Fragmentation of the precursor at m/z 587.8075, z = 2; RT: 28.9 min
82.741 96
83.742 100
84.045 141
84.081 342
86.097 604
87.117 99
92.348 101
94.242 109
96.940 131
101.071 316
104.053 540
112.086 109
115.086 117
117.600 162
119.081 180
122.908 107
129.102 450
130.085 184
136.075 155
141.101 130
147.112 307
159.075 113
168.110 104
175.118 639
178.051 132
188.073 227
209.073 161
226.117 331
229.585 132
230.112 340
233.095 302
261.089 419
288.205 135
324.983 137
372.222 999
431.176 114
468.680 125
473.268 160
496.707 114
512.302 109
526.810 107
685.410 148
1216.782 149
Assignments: 372.222 is y3, 86.097 is L/I immonium, 104.053 is M immonium, 129.102 is y1-H2O, 261.089 is b2, 84.081 is K-NH3 immonium, 101.071 is Q immonium, 147.112 is y1, 233.095 is a2, 130.085 is y1-NH3, 473.268 is y4, 84.045 is E-H2O immonium
Likeliest peptide: METQVLTPQK, probability 90%
Calculated monoisotopic mass: 1173.6064 Da; Precursor mass error: -5.0 ppm; Backbone bonds with an ion: 4 of 9; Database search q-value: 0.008; From protein: DUF262 domain-containing protein (NITMOv2_3340, A0A0K2GFJ8); Protein positions: 1-10; Taxon: Nitrospira moscoviensis

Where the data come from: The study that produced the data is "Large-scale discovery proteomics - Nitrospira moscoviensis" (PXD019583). Derived from Nitrospira moscoviensis. Recorded for this sample: run type: fraction series; strain: M-1; genome: NZ_CP011801.1; material: cells; medium: NOB mineral salts medium with nitrite; setting: membrane bioreactor, steady state; extract: soluble protein fraction, high pH reversed-phase fractionated; fraction: high pH fraction 2. Digestion enzyme: trypsin. Run on Q Exactive.